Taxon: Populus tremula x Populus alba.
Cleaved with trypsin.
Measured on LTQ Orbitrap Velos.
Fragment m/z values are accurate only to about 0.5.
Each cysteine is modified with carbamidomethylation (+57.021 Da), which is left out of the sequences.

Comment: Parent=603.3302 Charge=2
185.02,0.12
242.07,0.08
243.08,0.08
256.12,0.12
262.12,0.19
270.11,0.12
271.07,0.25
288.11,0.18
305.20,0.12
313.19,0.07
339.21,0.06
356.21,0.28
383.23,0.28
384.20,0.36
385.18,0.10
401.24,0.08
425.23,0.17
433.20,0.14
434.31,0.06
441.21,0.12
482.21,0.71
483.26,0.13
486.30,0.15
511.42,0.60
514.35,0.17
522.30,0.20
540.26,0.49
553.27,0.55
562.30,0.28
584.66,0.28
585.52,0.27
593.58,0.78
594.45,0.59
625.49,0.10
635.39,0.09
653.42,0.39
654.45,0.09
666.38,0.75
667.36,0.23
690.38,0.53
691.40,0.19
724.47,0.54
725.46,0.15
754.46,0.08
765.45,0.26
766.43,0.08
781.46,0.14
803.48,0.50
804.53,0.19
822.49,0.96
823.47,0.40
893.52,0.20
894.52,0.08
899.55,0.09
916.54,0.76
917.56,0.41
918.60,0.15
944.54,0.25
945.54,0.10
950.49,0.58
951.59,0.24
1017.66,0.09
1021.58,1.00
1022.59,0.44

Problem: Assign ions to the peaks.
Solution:
m/z 262.12: y2+
m/z 425.23: y3+
m/z 482.21: y4+
m/z 553.27: y5+
m/z 666.38: y6+
m/z 765.45: y7+
m/z 383.23: y7++
m/z 822.49: y8+
m/z 893.52: y9+
m/z 950.49: y10+
m/z 1021.58: y11+
m/z 511.42: y11++
m/z 185.02: b2+
m/z 256.12: b3+
m/z 313.19: b4+
m/z 384.20: b5+
m/z 441.21: b6+
m/z 540.26: b7+
m/z 653.42: b8+
m/z 724.47: b9+
m/z 781.46: b10+
m/z 944.54: b11+
m/z 522.30: b7-H2O+
m/z 635.39: b8-H2O+
m/z 356.21: a5+
m/z 385.18: b5+ 13C
m/z 483.26: y4+ 13C
m/z 654.45: b8+ 13C
m/z 667.36: y6+ 13C
m/z 725.46: b9+ 13C
m/z 766.43: y7+ 13C
m/z 823.47: y8+ 13C
m/z 894.52: y9+ 13C
m/z 945.54: b11+ 13C
m/z 951.59: y10+ 13C
m/z 1022.59: y11+ 13C

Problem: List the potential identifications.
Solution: AIAGAGVLAGYDK
Chance of being right: 99%
Close rivals: none close

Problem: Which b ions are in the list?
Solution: b2, b3, b4, b5, b6, b7, b8, b9, b10 and b11.

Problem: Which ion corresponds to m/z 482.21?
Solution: Ion y4+ is the peak at m/z 482.21: the last 4 residues (GYDK), charge 1+.

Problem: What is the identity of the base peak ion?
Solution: You are looking at y11+ at m/z 1021.58, which corresponds to the last 11 residues (AGAGVLAGYDK), charge 1+.